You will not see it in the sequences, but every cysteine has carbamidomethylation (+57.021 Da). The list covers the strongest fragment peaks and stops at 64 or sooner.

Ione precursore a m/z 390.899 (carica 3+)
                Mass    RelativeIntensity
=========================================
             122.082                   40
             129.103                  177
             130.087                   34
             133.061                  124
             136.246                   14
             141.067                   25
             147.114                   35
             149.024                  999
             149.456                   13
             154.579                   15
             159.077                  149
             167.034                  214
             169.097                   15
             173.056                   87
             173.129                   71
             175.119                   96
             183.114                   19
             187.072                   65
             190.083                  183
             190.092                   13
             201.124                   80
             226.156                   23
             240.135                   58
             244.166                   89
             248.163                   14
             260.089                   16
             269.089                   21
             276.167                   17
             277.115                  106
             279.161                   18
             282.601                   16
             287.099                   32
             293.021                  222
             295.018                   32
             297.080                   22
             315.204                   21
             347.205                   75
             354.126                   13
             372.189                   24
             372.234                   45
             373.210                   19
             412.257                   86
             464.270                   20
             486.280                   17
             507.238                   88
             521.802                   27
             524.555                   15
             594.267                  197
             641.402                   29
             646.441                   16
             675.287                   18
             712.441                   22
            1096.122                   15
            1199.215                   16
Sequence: KAGTTATKPAPK
Posterior probability: 90%
PTMs: none
Formula: C51H91N15O16
Calculated monoisotopic mass: 1169.6768 Da
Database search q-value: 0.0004
From protein: Chlorophyll a-b binding protein CP29 (Lhcb4, Q93WD2)
Measured neutral mass: 1169.675 Da
Residues the ladder does not order: G3-T5, T7-K8
Peak labels:
129.103 → y1-18
130.087 → y1-17
147.114 → y1
183.114 → b2-17
226.156 → y2-18
240.135 → b3-17
244.166 → y2
315.204 → y3
412.257 → y4
464.270 → b10^2
486.280 → y10^2
521.802 → y11^2
641.402 → y6
712.441 → y7

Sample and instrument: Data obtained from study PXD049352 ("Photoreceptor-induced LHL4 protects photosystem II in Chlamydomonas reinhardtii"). The material is from Chlamydomonas reinhardtii. Proteolytic enzyme: trypsin. Tandem mass spectra were obtained on Orbitrap Exploris 480.